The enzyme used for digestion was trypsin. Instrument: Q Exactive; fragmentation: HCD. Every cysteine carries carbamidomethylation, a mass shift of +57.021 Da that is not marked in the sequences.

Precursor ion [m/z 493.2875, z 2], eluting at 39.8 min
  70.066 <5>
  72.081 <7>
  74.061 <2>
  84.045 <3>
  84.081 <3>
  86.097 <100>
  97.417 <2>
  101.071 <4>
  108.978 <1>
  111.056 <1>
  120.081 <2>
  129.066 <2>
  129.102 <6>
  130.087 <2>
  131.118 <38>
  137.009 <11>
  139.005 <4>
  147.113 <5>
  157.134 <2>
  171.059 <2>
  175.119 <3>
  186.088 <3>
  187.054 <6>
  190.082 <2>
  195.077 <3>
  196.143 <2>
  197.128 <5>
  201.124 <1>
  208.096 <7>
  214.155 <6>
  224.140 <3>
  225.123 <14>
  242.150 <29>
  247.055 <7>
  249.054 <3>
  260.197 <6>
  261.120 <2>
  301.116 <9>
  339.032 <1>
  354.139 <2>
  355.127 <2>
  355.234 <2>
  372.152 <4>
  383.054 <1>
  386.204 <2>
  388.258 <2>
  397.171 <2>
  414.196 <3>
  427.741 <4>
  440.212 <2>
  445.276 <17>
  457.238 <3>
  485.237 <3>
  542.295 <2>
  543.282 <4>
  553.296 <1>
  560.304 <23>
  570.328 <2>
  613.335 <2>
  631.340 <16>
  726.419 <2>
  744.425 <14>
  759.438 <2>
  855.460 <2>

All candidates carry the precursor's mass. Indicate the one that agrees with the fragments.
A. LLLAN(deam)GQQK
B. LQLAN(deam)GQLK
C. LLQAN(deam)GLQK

Candidate B: LQLAN(deam)GQLK. How many b and y ions does each candidate match? 1 for A, 9 for B and 6 for C.

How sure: 99%
Fragment assignments: 86.097: imm L/I | 242.150: b_2 | 560.304: y_5 | 445.276: y_4 | 631.340: y_6 | 225.123: b_2-NH3 | 744.425: y_7 | 301.116: int. N(deam)GQ | 214.155: a_2 | 129.102: y_1-H2O | 260.197: y_2 | 147.113: y_1 | 101.071: imm Q | 372.152: int. AN(deam)GQ | 543.282: y_5-NH3 | 186.088: int. GQ | 414.196: int. N(deam)GQL | 84.081: imm K-NH3 | 224.140: b_2-H2O | 84.045: imm Q-NH3 | 355.234: b_3 | 855.460: y_8-NH3 | 388.258: y_3 | 130.087: y_1-NH3